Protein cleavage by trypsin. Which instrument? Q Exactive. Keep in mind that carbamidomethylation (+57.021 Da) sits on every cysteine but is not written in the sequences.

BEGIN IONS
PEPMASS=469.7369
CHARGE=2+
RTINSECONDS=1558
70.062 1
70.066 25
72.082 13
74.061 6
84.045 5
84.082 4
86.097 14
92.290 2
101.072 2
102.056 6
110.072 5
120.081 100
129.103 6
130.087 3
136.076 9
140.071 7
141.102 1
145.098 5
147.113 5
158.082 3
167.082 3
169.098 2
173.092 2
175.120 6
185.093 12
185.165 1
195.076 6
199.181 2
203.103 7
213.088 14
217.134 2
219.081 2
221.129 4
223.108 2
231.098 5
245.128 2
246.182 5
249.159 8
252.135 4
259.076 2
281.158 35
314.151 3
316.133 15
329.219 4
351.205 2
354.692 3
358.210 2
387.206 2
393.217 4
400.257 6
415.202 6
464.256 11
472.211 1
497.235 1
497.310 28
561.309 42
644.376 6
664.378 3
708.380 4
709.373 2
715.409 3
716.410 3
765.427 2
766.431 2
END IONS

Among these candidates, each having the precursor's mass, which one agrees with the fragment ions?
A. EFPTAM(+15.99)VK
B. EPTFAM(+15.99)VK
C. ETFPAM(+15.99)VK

C, i.e. ETFPAM(+15.99)VK. Matching b and y ions: 4 for A, 4 for B and 9 for C.

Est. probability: 99%
Ions assigned:
mz,ion
70.066,P immonium
72.082,V immonium
74.061,T immonium
84.045,E-H2O immonium
84.082,K-NH3 immonium
102.056,a1
120.081,F immonium
129.103,y1-H2O
130.087,y1-NH3
141.102,int PA-CO
147.113,y1
169.098,int PA
203.103,a2
213.088,b2-H2O
217.134,int FP-CO
219.081,int AM(+15.99)
231.098,b2
245.128,int FP
246.182,y2
249.159,y5-CH4SO(2+)
281.158,y5(2+)
316.133,int PAM(+15.99)
329.219,y3-CH4SO
354.692,y6(2+)
393.217,y3
400.257,y4-CH4SO
415.202,int PAM(+15.99)V
464.256,y4
497.310,y5-CH4SO
561.309,y5
644.376,y6-CH4SO
708.380,y6